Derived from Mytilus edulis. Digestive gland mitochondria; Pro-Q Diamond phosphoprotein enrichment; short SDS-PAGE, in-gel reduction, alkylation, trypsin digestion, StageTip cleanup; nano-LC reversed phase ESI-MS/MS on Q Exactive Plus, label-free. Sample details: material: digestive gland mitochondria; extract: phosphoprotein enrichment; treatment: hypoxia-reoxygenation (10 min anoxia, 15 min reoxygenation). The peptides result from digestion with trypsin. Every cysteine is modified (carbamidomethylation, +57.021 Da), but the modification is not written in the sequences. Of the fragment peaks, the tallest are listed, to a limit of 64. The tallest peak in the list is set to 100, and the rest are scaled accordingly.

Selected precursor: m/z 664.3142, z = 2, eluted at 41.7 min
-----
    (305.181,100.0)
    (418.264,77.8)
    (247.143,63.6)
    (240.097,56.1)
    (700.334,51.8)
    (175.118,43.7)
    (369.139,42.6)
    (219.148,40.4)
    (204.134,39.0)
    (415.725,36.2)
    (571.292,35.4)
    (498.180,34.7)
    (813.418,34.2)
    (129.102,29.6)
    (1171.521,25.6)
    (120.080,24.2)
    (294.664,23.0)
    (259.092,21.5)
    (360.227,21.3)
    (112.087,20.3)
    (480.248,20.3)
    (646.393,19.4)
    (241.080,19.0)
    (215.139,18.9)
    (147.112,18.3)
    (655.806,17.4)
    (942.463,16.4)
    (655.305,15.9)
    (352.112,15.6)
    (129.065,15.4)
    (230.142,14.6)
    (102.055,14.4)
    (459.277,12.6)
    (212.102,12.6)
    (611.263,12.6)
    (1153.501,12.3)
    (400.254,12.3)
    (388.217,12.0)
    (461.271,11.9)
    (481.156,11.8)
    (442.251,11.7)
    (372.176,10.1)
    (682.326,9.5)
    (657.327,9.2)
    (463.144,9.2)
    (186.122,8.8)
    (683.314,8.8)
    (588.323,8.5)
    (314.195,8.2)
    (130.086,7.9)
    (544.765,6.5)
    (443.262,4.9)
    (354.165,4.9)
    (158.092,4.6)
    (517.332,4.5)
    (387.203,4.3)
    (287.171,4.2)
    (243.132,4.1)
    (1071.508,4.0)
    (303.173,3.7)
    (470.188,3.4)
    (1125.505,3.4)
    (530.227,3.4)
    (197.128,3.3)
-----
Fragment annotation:
240.097 b2
700.334 y5-NH3
175.118 y1
369.139 b3
415.725 y6++
571.292 y4-NH3
498.180 b4
813.418 y6-NH3
259.092 int(EE)
112.087 imm R-NH3
480.248 y7++
241.080 int(EE-H2O)
215.139 int(EL-CO)
655.806 precursor-NH3++
942.463 y7-NH3
655.305 precursor-H2O++
352.112 b3-NH3
102.055 imm E
459.277 y3
212.102 a2
611.263 b5
1153.501 b9
481.156 b4-NH3
442.251 y3-NH3
372.176 int(EEL)
588.323 y4
314.195 y2-NH3
544.765 y8++
354.165 int(EEL-H2O)
158.092 y1-NH3
243.132 int(EL)
1071.508 y8-NH3
470.188 a4
1125.505 a9
ID: (pyro)-QQEELEEQRR
ID confidence: confident, 99%
Mods: cyclisation to pyroglutamate on the N-terminus
Calculated monoisotopic mass: 1326.6164 Da
Precursor mass error: -1.9 ppm
Cleavages seen: 7 of 9
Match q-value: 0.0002
Protein: RDX (MEDL_36806, A0A8S3T3C9)
Protein positions: 378-387
Organism: Mytilus edulis
Observed mass: 1326.614 Da